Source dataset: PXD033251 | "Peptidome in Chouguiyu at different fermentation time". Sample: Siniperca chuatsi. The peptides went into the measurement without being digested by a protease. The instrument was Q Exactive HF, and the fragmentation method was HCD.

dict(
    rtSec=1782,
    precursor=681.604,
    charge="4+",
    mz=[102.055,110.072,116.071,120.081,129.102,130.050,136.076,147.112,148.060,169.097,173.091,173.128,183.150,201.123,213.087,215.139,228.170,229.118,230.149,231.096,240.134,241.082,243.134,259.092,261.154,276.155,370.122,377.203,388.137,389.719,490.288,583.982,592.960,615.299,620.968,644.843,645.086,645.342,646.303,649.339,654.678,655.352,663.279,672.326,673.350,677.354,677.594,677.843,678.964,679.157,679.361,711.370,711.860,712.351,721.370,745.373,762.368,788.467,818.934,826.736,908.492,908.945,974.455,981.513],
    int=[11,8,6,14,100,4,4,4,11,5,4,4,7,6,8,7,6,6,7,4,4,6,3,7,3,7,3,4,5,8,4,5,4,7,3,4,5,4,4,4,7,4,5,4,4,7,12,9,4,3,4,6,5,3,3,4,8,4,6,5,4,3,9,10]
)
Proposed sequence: KVEEEFPDLSKHNNHMAKVLTKE
Confidence: secure
Lower-ranked matches: -
Calculated monoisotopic mass: 2722.3748 Da
Share of listed intensity explained: 31%
Cleavages seen: 11 of 22
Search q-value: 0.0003
Source protein: creatine kinase (C7ASM1)
Precursor neutral mass: 2722.387 Da
Order not shown by the fragments: K1-V2, P7-D8, S10-K11, H12-K18
Identified fragments: 102.055 -> E immonium | 110.072 -> H immonium | 120.081 -> F immonium | 130.050 -> y1-H2O | 148.060 -> y1 | 228.170 -> b2 | 276.155 -> y2 | 370.122 -> internal EEE-H2O | 377.203 -> y3 | 388.137 -> internal EEE | 490.288 -> y4 | 583.982 -> y15^3 | 615.299 -> b5 | 654.678 -> y17^3 | 711.370 -> y12^2 | 712.351 -> b18^3 | 745.373 -> b19^3 | 762.368 -> b6 | 818.934 -> y14^2 | 974.455 -> b8 | 981.513 -> y17^2